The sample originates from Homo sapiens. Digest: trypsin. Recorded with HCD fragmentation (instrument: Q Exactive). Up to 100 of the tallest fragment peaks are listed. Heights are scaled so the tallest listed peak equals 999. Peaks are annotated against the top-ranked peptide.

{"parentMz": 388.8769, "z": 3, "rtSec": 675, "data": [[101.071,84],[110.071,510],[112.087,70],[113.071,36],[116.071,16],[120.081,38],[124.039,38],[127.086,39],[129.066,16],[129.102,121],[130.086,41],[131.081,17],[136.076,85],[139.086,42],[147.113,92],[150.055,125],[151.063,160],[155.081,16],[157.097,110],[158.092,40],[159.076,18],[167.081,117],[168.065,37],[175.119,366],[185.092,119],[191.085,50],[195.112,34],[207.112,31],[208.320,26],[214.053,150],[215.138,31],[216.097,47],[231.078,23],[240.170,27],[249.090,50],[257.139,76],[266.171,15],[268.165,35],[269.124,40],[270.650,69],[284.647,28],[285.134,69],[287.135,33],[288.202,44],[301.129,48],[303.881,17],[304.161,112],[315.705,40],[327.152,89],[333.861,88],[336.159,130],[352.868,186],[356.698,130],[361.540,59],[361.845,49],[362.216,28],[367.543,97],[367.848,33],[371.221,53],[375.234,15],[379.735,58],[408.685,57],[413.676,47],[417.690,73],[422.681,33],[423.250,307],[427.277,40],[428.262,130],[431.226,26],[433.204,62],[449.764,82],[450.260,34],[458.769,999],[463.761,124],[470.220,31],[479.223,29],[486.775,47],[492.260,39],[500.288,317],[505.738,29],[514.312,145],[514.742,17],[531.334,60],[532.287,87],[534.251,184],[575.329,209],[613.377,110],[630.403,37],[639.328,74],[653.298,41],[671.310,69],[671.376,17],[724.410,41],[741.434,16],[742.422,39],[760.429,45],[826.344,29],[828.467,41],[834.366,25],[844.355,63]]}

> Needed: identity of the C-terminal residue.
Arginine, written R.

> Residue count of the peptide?
It contains 10 residues.

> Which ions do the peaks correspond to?
175.12	y1 +R
531.33	y4 +SIR
266.17	y4++
630.40	y5 +V
315.71	y5++
379.74	y6++ +Q
423.25	y7++ +S
458.77	y8++ +A
532.29	y9++ +M(+15.99)
249.09	b2 +TM(+15.99)
158.09	y1-NH3
427.28	y3-NH3
514.31	y4-NH3
613.38	y5-NH3
741.43	y6-NH3
371.22	y6-NH3++
828.47	y7-NH3
449.76	y8-H2O++
450.26	y8-NH3++
500.29	y9-CH4SO++
185.09	b2-CH4SO
231.08	b2-H2O
367.54	prec-CH4SO+++
269.12	int(ASQ-H2O)
287.14	int(ASQ)
101.07	imm Q
112.09	imm R-NH3

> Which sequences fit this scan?
* TM(+15.99)ASQVSIRR | 99%

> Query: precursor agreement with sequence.
The computed m/z is 388.8766; the error is therefore +0.7 ppm.

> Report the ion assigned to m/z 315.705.
The peak at m/z 315.705 is assigned to y5++, which represents the last 5 residues (VSIRR), charge 2+.

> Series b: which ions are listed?
b2.